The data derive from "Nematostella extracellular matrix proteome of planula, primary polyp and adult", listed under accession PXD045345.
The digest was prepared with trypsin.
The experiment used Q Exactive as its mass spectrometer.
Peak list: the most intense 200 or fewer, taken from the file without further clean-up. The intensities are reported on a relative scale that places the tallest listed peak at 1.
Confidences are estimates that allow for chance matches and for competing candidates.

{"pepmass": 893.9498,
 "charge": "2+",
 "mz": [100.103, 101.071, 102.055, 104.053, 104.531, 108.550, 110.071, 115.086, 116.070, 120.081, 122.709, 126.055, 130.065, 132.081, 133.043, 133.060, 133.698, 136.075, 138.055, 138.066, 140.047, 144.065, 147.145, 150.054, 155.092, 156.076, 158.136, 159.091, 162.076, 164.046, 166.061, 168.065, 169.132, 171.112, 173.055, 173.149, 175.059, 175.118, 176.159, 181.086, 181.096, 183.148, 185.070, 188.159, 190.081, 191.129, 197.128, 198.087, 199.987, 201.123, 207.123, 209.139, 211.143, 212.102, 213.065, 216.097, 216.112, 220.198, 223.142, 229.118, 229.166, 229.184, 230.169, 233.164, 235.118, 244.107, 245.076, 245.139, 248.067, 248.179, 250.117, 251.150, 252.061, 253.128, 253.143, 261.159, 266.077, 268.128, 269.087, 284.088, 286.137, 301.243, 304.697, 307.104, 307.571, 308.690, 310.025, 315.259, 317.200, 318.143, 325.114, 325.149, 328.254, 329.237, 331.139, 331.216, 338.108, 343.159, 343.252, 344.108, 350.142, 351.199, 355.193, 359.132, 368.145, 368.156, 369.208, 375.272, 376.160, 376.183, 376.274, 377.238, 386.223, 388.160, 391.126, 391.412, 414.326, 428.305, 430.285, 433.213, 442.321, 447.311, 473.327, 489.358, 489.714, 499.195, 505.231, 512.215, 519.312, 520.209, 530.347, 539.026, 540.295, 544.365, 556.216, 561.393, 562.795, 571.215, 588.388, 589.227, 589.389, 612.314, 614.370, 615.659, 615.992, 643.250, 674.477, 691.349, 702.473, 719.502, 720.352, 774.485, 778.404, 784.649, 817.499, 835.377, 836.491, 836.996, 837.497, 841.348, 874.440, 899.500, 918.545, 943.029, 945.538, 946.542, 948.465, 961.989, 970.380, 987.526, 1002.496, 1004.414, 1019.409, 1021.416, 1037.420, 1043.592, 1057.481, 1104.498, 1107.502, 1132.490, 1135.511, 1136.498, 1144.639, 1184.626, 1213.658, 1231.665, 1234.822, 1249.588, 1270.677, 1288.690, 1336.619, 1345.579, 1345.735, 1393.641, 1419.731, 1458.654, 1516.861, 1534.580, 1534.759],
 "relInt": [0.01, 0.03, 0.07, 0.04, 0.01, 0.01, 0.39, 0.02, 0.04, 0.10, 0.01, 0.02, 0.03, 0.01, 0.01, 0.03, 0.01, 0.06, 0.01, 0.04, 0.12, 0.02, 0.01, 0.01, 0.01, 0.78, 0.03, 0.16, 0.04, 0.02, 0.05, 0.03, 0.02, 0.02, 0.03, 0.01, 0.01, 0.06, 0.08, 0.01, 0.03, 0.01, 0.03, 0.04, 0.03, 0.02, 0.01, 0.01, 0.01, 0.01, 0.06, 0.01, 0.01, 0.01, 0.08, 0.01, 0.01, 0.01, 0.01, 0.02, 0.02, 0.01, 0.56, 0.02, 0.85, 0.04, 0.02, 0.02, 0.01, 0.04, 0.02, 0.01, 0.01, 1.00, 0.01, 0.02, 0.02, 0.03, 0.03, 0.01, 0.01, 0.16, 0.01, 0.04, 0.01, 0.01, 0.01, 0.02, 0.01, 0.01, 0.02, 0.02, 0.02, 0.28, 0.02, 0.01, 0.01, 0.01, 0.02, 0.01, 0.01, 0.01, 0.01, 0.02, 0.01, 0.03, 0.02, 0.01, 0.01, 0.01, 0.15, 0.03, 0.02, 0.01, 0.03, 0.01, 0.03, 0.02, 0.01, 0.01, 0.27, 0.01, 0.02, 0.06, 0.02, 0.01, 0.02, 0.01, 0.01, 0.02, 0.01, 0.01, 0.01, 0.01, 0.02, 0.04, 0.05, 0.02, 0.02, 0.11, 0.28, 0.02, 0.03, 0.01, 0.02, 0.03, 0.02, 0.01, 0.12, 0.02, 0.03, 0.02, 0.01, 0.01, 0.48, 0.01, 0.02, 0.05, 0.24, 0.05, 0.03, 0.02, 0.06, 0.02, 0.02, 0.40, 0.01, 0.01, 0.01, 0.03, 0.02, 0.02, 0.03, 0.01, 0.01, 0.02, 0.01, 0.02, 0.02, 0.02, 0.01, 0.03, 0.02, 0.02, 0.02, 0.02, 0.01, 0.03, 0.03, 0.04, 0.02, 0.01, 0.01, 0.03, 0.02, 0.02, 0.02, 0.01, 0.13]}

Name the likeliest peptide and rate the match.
{"[TMT6plex]-VLFLDEPTSGMDPH": 0.99}

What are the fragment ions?
102.055: imm. E
104.053: imm. M
110.071: imm. H
120.081: imm. F
138.066: y1-H2O+
156.076: y1+
201.123: int. LD-CO
229.118: int. LD
230.169: tag ion
233.164: int. LF-CO
235.118: y2-H2O+
245.076: int. DE
253.128: y2+
261.159: int. LF
268.128: int. PTS-H2O
286.137: int. PTS
301.243: a1+
329.237: b1+
343.159: int. PTSG
350.142: y3-H2O+
368.156: y3+
376.183: int. FLD
391.126: int. SGMD
414.326: a2+
442.321: b2+
499.195: y4+
505.231: int. FLDE
556.216: y5+
561.393: a3+
589.227: int. PTSGMD
589.389: b3+
643.250: y6+
674.477: a4+
702.473: b4+
817.499: b5+
841.348: y8+
918.545: a6+
946.542: b6+
1043.592: b7+
1144.639: b8+
1213.658: b9-H2O+
1231.665: b9+
1270.677: b10-H2O+
1288.690: b10+
1345.579: y12+
1419.731: b11+
1458.654: y13+
1534.759: b12+